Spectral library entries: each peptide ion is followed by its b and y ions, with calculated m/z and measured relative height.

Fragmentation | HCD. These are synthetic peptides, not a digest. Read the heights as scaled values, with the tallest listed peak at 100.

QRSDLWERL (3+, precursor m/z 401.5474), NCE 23
132.102   16 "y1"
244.117   16 "b4++"
285.167   1 "b2"
288.203   10 "y2"
300.659   4 "b5++"
302.166   17 "y4++"
358.708   2 "y5++"
372.199   1 "b3"
393.698   4 "b6++"
417.246   100 "y3"
487.226   86 "b4"
536.270   2 "b8++"
537.788   4 "y8++"
600.310   66 "b5"
603.325   91 "y4"
716.409   4 "y5"
786.389   2 "b6"

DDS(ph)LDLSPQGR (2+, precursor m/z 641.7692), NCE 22
175.119   5 "y1"
231.061   5 "b2"
232.140   10 "y2"
398.060   7 "b3"
457.252   99 "y4"
526.742   4 "y9++"
544.284   100 "y5"
626.171   34 "b5"
657.368   43 "y6"
739.255   6 "b6"
772.395   56 "y7"
826.287   10 "b7"
885.479   8 "y8"
1051.398   2 "b9"
1052.477   4 "y9"

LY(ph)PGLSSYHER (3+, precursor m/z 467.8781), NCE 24
175.119   3 "y1"
221.114   2 "y3++"
302.646   2 "y4++"
304.162   2 "y2"
346.162   2 "y5++"
357.121   29 "b2"
389.678   4 "y6++"
441.220   6 "y3"
446.220   2 "y7++"
474.730   4 "y8++"
511.195   2 "b4"
523.257   100 "y9++"
604.284   4 "y4"
624.279   3 "b5"
644.772   6 "y10++"
778.348   7 "y6"
891.432   2 "y7"
948.453   4 "y8"

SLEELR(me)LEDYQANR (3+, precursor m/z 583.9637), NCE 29
175.119   1 "y1"
201.123   18 "b2"
330.166   2 "b3"
360.199   5 "y3"
488.258   4 "y4"
589.799   4 "y9++"
646.341   15 "y10++"
651.321   7 "y5"
710.863   24 "y11++"
775.384   100 "y12++"
831.926   2 "y13++"
895.390   1 "y7"
1008.474   1 "y8"
1099.563   1 "b9"

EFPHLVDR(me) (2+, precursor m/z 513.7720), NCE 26
189.135   4 "y1"
277.118   5 "b2"
304.162   2 "y2"
327.190   10 "y5++"
375.716   100 "y6++"
403.230   6 "y3"
449.251   6 "y7++"
511.230   1 "b4"
516.314   12 "y4"
624.314   1 "b5"
653.373   7 "y5"
750.426   20 "y6"

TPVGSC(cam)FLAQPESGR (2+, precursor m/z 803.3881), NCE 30
175.119   7 "y1"
199.108   33 "b2"
232.140   4 "y2"
298.176   22 "b3"
319.172   18 "y3"
355.198   12 "b4"
442.230   7 "b5"
448.215   3 "y4"
545.268   100 "y5"
602.260   4 "b6"
673.326   30 "y6"
704.338   3 "y13++"
744.363   63 "y7"
749.329   4 "b7"
752.864   35 "y14++"
857.448   36 "y8"
862.413   6 "b8"
933.450   5 "b9"
1004.516   33 "y9"
1061.508   9 "b10"
1164.547   32 "y10"
1251.579   26 "y11"
1308.600   99 "y12"
1407.669   31 "y13"

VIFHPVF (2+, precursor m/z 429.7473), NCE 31
166.086   23 "y1"
213.160   18 "b2"
265.155   11 "y2"
362.207   100 "y3"
380.213   7 "y6++"
497.287   9 "b4"
499.266   12 "y4"
594.340   9 "b5"
646.335   18 "y5"
693.408   2 "b6"
759.419   16 "y6"

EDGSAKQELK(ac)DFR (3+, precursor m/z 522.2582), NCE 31
175.119   10 "y1"
245.077   5 "b2"
304.164   19 "y4++"
322.187   97 "y2"
360.706   9 "y5++"
437.214   61 "y3"
553.304   25 "y8++"
588.822   16 "y9++"
607.320   100 "y4"
632.338   13 "y10++"
660.849   43 "y11++"
716.321   2 "b7"
718.362   16 "y12++"
720.404   28 "y5"
845.364   2 "b8"
849.446   20 "y6"
958.448   2 "b9"
977.505   29 "y7"
1105.600   4 "y8"

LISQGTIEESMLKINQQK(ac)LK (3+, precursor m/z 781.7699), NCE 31
147.113   5 "y1"
227.175   25 "b2"
260.197   6 "y2"
314.207   3 "b3"
430.302   7 "y3"
521.324   2 "y8++"
558.361   6 "y4"
577.866   1 "y9++"
643.387   1 "y10++"
686.420   4 "y5"
686.903   7 "y11++"
751.424   10 "y12++"
800.462   21 "y6"
815.945   24 "y13++"
872.487   16 "y14++"
913.547   19 "y7"
923.011   12 "y15++"
951.522   61 "y16++"
1015.551   11 "y17++"
1041.641   18 "y8"
1059.067   100 "y18++"
1115.609   5 "y19++"
1154.726   10 "y9"
1285.766   5 "y10"
1372.798   9 "y11"
1501.841   6 "y12"
1630.883   6 "y13"
1743.967   1 "y14"

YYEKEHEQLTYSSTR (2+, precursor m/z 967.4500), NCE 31
175.119   10 "y1"
276.167   2 "y2"
327.134   29 "b2"
363.199   8 "y3"
450.231   13 "y4"
456.177   18 "b3"
584.271   10 "b4"
611.297   19 "y10++"
613.294   14 "y5"
675.818   3 "y11++"
713.314   33 "b5"
714.342   36 "y6"
739.865   46 "y12++"
804.387   40 "y13++"
827.426   23 "y7"
850.373   17 "b6"
885.918   31 "y14++"
955.484   48 "y8"
979.416   19 "b7"
1084.527   55 "y9"
1107.474   10 "b8"
1220.558   9 "b9"
1221.586   100 "y10"
1321.606   3 "b10"
1350.628   46 "y11"
1478.723   8 "y12"
1607.766   3 "y13"

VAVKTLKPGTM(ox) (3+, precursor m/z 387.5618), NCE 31
166.053   36 "y1"
171.113   35 "b2"
267.101   8 "y2"
270.181   2 "b3"
324.122   4 "y3"
398.276   2 "b4"
421.175   100 "y4"
446.252   37 "y8++"
495.786   4 "y9++"
531.305   20 "y10++"
549.270   19 "y5"
612.408   17 "b6"
662.354   20 "y6"
763.402   47 "y7"
891.497   13 "y8"